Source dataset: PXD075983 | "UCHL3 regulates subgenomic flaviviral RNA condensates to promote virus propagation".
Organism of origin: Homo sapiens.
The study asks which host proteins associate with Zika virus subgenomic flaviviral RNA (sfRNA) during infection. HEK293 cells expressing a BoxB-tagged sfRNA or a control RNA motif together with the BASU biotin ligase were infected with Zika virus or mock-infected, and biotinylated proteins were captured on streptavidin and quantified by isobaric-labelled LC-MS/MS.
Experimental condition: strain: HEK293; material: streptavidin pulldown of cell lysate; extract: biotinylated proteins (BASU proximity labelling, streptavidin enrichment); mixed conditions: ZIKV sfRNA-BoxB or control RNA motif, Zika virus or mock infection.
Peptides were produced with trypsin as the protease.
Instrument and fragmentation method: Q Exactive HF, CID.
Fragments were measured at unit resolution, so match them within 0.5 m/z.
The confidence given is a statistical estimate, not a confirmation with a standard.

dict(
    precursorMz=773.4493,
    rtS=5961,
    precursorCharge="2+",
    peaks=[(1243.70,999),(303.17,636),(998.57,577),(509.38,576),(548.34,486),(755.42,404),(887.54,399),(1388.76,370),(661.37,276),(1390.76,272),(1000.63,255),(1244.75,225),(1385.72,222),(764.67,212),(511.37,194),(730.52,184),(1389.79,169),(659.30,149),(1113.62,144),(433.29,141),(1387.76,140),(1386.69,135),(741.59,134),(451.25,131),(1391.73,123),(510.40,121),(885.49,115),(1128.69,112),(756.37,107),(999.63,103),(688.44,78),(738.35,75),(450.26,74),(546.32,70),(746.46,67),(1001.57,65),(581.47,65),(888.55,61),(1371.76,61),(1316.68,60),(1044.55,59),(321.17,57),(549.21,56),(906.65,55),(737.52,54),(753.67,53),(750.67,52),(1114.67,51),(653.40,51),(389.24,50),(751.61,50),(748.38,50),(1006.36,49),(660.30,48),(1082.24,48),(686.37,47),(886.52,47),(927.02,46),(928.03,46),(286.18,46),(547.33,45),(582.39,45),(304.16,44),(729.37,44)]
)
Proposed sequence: [TMTpro]-QDLLLLQDQR
Confidence: 99%
Molecular formula: C61[13C]7H117N17[15N]2O21; Calculated monoisotopic mass: 1544.8847 Da; Error: -0.4 ppm; Explained intensity: 59%; Bonds covered: 8 of 9; From protein: HAUS augmin-like complex subunit 5 (HAUS5, O94927)
Ion assignments: 1243.70 (b8), 303.17 (y2), 998.57 (y8), 548.34 (b2), 755.42 (y6-NH3), 887.54 (b5), 661.37 (b3), 1000.63 (b6), 1244.75 (b8 isotope), 764.67 (precursor-H2O 2+), 659.30 (y5), 1113.62 (y9), 433.29 (b1), 885.49 (y7), 1128.69 (b7), 999.63 (y8 isotope), 546.32 (y4), 746.46 (a4), 1001.57 (b6 isotope), 888.55 (b5 isotope), 1371.76 (b9), 321.17 (y5-H2O 2+), 549.21 (b2 isotope), 1114.67 (y9 isotope), 660.30 (y5 isotope), 886.52 (y7 isotope), 286.18 (y2-NH3)